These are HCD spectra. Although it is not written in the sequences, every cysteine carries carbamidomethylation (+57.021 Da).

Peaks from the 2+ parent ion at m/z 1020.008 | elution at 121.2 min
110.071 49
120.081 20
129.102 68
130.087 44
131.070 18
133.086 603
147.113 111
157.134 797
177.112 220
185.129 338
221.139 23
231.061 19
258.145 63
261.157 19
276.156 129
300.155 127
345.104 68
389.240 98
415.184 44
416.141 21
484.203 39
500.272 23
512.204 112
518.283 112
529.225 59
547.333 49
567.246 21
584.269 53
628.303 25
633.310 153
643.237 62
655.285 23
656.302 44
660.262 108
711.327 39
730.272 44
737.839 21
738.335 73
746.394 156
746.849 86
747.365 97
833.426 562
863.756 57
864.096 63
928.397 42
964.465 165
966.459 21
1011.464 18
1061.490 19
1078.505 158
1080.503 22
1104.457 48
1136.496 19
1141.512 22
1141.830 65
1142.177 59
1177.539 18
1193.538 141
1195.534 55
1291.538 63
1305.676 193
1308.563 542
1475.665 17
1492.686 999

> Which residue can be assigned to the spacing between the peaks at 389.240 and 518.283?
A difference of 129.043 is observed; it matches glutamate (E), residue mass 129.043.

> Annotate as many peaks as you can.
147.113 y1+ +K; 276.156 y2+ +E; 389.240 y3+ +I; 518.283 y4+ +E; 633.310 y5+ +D; 746.394 y6+ +L; 833.426 y7+ +S; 964.465 y8+ +M; 1078.505 y9+ +N; 1193.538 y10+ +D; 1308.563 y11+ +D; 711.327 y12++ +I; 1492.686 y13+ +A; 746.849 y13++; 129.102 y1-H2O+; 130.087 y1-NH3+; 258.145 y2-H2O+; 500.272 y4-H2O+; 1061.490 y9-NH3+; 1291.538 y11-NH3+; 1475.665 y13-NH3+; 737.839 y13-H2O++; 738.335 y13-NH3++; 157.134 internal-AI-CO; 185.129 internal-AI; 231.061 internal-DD; 300.155 internal-AID; 345.104 internal-DDN; 415.184 internal-AIDD

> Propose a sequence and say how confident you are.
YAIAKAIDDNMSLDEIEK
Confidence: firm

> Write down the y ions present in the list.
y1, y2, y3, y4, y5, y6, y7, y8, y9, y10, y11, y12 and y13.

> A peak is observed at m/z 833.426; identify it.
It is y7+ at m/z 833.426: the last 7 residues (SLDEIEK), charge 1+.

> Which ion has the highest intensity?
m/z 1492.686, ion y13+, the last 13 residues (AIDDNMSLDEIEK), charge 1+.

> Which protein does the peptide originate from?
Carbamoyl-phosphate synthase [ammonia], mitochondrial (CPS1, P31327), residues 852 to 869.